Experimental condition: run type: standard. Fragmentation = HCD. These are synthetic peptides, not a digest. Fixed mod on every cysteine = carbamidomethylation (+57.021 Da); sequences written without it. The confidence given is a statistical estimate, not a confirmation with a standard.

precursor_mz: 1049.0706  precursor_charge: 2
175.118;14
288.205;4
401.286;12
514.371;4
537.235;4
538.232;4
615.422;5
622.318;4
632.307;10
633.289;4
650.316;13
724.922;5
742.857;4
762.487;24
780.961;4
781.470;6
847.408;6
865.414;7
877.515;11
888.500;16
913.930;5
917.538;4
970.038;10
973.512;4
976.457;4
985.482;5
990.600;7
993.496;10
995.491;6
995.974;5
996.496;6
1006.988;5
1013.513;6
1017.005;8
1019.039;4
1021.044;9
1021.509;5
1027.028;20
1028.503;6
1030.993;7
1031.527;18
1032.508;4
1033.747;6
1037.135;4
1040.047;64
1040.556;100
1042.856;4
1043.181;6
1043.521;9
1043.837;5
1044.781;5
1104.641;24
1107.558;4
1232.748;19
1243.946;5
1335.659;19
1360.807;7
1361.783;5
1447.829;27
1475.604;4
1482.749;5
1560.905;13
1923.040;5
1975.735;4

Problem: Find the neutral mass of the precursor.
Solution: With 1.00728 as the proton mass, (m/z − 1.00728) × 2 = 2096.127 Da.

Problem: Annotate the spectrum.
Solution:
- y1, 175.118
- y2, 288.205
- y3, 401.286
- y4, 514.371
- y5, 615.422
- y6, 762.487
- y7, 877.515
- y8, 990.600
- y9, 1104.641
- y10, 1232.748
- y11, 1360.807
- y12, 1447.829
- y13, 1560.905
- y13++, 780.961
- y15++, 888.500
- y16++, 970.038
- b5, 537.235
- b6, 650.316
- b8, 865.414
- b9, 993.496
- b10, 1107.558
- b12, 1335.659
- b13, 1482.749
- b17, 1923.040
- b6-H2O, 632.307
- b6-NH3, 633.289
- b8-H2O, 847.408
- b9-NH3, 976.457
- a6, 622.318
- precursor-H2O++, 1040.047
- precursor-NH3++, 1040.556

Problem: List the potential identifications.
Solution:
* ASYSQISQKNLDFTILLR: 99%

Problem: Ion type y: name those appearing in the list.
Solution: y1, y2, y3, y4, y5, y6, y7, y8, y9, y10, y11, y12, y13, y15 and y16.

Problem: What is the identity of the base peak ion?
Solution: m/z 1040.556, ion precursor-NH3++, the whole peptide after loss of ammonia.

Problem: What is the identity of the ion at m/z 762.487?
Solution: m/z 762.487 is identified as y6, representing the last 6 residues (FTILLR), charge 1+.

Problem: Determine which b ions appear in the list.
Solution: b5, b6, b8, b9, b10, b12, b13 and b17.